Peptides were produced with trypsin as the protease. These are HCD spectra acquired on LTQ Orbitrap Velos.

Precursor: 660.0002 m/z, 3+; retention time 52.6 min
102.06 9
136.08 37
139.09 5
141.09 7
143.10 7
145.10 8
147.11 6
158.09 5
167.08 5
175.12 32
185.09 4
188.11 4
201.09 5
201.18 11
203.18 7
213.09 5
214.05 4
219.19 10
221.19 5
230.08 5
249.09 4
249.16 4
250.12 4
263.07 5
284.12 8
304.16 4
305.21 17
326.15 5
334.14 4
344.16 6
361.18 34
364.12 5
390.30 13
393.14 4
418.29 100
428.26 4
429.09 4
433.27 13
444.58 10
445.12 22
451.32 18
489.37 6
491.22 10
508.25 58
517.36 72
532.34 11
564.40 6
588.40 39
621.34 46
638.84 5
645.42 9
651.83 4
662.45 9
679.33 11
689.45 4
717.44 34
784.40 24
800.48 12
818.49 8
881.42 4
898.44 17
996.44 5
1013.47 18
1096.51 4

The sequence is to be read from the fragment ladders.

At charge 3+, a precursor m/z of 660.0002 gives a neutral mass of 1976.979 Da.

y ladder as read from the C-terminus, with water plus a proton (19.018) as the base:
y1 175.12: +156.10 = R
y2 304.16: +129.04 = E
y3 361.18: +57.02 = G
y4 508.25: +147.07 = F
y5 621.34: +113.09 = L/I
y6 784.40: +163.06 = Y
y7 898.44: +114.04 = N
y8 1013.47: +115.03 = D
From the final y ion to the whole peptide (MH+): 964.52 = a gap of unknown composition

The b ladder begins at 1.007 (a proton) and is read from the N-terminus:
b1 418.29: +417.28 = L/I with the terminal +304.21
b2 517.36: +99.07 = V
b3 588.40: +71.04 = A
b4 717.44: +129.04 = E
b5 818.49: +101.05 = T

The complement of y 1013.47 lies 147.03 from b 818.49: M(+15.99)

For the matched peptide, (itraq8)-IVAETM(ox)DNYLFGER, the calculated mass is 1976.982 Da. These steps cannot tell L from I.

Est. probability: 0.99
Explained peaks: 102.06: Imm-E | 136.08: Imm-Y | 158.09: y1-NH3+ | 175.12: y1+ | 201.09: int. AE | 230.08: int. DN | 249.09: int. TM(ox) | 263.07: int. M(ox)D | 304.16: y2+ | 305.21: cleaved tag | 334.14: int. FGE | 344.16: y3-NH3+ | 361.18: y3+ | 364.12: int. TM(ox)D | 390.30: a1+ | 393.14: int. DNY | 418.29: b1+ | 489.37: a2+ | 491.22: y4-NH3+ | 508.25: y4+ | 517.36: b2+ | 588.40: b3+ | 621.34: y5+ | 689.45: a4+ | 717.44: b4+ | 784.40: y6+ | 800.48: b5-H2O+ | 818.49: b5+ | 881.42: y7-NH3+ | 898.44: y7+ | 996.44: y8-NH3+ | 1013.47: y8+ | 1096.51: y9-CH4SO+